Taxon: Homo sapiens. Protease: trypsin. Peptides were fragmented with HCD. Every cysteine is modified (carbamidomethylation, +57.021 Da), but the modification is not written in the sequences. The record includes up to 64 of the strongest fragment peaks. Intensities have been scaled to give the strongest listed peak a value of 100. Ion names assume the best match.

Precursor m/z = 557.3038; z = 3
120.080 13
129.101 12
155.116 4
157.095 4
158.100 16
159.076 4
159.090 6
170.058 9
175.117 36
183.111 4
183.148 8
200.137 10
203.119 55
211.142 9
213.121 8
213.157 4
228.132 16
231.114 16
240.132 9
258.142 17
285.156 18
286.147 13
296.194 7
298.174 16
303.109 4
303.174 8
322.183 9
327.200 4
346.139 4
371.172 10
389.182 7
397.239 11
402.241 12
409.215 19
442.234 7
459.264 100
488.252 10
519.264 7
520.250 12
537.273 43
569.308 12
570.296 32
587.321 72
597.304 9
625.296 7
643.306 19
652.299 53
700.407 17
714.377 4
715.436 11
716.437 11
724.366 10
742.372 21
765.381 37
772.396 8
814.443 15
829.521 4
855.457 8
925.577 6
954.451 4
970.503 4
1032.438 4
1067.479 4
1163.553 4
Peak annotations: 157.095 -> a2+; 175.117 -> y1+; 183.148 -> int(PL-CO); 200.137 -> int(LN-CO); 203.119 -> int(VM-CO); 211.142 -> int(PL); 213.157 -> int(LV); 228.132 -> int(LN); 231.114 -> int(VM); 285.156 -> int(QGV); 286.147 -> y2-NH3+; 298.174 -> b3+; 303.174 -> y2+; 327.200 -> int(VLN); 346.139 -> int(VMD); 397.239 -> b4+; 402.241 -> y3+; 442.234 -> y4-NH3+; 459.264 -> y4+; 570.296 -> y5-NH3+; 587.321 -> y5+; 625.296 -> b6-H2O+; 643.306 -> b6+; 700.407 -> y6+; 714.377 -> a7+; 724.366 -> b7-H2O+; 742.372 -> b7+; 814.443 -> y7+; 855.457 -> b8+
Peptide call: SPLVMDVLNIQGVQR at M+1
Certainty: 90%
Modifications: none; Molecular formula: C72H125N21O22S; Calculated mass: 1667.9029 Da; Explained intensity: 58%; Bond coverage: 11 of 14; Protein: Cytoplasmic dynein 1 heavy chain 1 (DYNC1H1, Q14204); Species: Homo sapiens; Order not shown by the fragments: S1-L3, M5-D6